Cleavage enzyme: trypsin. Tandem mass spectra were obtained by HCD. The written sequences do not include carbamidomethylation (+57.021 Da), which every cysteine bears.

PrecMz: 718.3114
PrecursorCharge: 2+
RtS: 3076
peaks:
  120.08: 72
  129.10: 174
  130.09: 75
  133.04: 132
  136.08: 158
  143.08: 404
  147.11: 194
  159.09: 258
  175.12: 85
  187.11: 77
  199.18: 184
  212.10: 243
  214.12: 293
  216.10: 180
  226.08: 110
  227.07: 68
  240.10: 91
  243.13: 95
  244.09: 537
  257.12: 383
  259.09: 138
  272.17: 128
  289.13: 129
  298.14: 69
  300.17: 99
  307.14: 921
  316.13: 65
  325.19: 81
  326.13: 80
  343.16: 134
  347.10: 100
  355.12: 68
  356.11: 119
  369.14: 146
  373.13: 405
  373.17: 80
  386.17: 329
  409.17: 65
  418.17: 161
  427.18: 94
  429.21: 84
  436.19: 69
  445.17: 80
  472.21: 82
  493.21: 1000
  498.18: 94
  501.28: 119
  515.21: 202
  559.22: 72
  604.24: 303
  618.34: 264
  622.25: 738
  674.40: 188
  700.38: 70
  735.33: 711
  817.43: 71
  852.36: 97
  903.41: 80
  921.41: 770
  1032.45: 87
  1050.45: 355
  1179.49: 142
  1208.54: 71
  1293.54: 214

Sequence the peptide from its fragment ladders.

At charge 2+, a precursor m/z of 718.3114 gives a neutral mass of 1434.608 Da.

y-ion series, C-terminus onward, starting at 19.018 (water plus a proton):
y1 147.11: +128.09 = K
y2 307.14: +160.03 = C(+57.02)
y3 436.19: +129.05 = E
y4 493.21: +57.02 = G
y5 622.25: +129.04 = E
y6 735.33: +113.08 = L/I
y7 921.41: +186.08 = W
y8 1050.45: +129.04 = E
y9 1179.49: +129.04 = E
y10 1293.54: +114.05 = N
Taking the last y ion from MH+ leaves 142.08 = tentatively A + A

b ladder, read from the N-terminal end, beginning with a proton (1.007):
b? 143.08: +142.07 = tentatively A + A
b? 257.12: +114.04 = N
b? 386.17: +129.05 = E
b? 515.21: +129.04 = E

Result: (142.07 Da)NEEWLEGECK, incomplete where a mass is shown. L = Leu or Ile.

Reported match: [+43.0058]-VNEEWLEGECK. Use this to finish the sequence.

Gap 142.07 -> [+43.0058]-V (142.074)
Total: 1434.609 Da calculated, 1434.608 Da from the precursor.

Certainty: confident, 99%
Fragment ions:
y1-H2O: 129.10
y1-NH3: 130.09
Imm-C(cam): 133.04
b1: 143.08
y1: 147.11
Imm-W: 159.09
int(NE-CO): 216.10
int(NE-H2O): 226.08
b2-NH3: 240.10
int(LE): 243.13
int(NE): 244.09
b2: 257.12
int(EE): 259.09
int(WL-CO): 272.17
y2-H2O: 289.13
int(WL): 300.17
y2: 307.14
int(EW): 316.13
int(GEC): 347.10
int(NEE-H2O): 355.12
b3-NH3: 369.14
int(NEE): 373.13
b3: 386.17
y3-H2O: 418.17
int(EWL): 429.21
y3: 436.19
int(EEW): 445.17
y4: 493.21
b4-NH3: 498.18
b4: 515.21
int(NEEW): 559.22
y5-H2O: 604.24
y5: 622.25
y6: 735.33
y7: 921.41
y8: 1050.45
y9: 1179.49
y10: 1293.54